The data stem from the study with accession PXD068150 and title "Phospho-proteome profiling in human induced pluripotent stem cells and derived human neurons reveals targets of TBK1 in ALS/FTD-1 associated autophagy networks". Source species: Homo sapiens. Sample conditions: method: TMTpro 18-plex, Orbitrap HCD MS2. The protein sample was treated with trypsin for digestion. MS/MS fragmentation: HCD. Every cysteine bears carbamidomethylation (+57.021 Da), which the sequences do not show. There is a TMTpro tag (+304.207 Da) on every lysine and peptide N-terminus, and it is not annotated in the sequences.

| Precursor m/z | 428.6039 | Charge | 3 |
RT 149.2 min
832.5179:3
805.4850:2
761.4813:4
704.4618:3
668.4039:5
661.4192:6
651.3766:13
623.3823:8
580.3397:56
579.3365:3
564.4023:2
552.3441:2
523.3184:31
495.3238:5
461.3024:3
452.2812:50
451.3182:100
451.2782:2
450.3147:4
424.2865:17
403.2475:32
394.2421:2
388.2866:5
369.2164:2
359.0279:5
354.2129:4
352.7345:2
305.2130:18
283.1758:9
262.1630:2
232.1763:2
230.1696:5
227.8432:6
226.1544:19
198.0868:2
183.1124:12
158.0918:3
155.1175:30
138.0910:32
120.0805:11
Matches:
1) FAGAS(-h2o)IK (fairly high)
Elemental formula: C48[13C]14H100N10[15N]4O14; Calculated monoisotopic mass: 1282.7895 Da; Precursor mass error: +0.3 ppm; Neutral mass: 1282.790 Da; Order taken from the database: none
Labelled peaks: 451.3182 [y1] | 564.4023 [y2] | 704.4618 [y4] | 352.7345 [y4++] | 761.4813 [y5] | 832.5179 [y6] | 452.2812 [b1] | 523.3184 [b2] | 580.3397 [b3] | 651.3766 [b4] | 424.2865 [a1] | 495.3238 [a2] | 552.3441 [a3] | 623.3823 [a4] | 155.1175 [int(S(-h2o)I-CO)] | 183.1124 [int(S(-h2o)I)] | 198.0868 [int(GAS(-h2o))] | 120.0805 [immonium F] | 305.2130 [intact tag]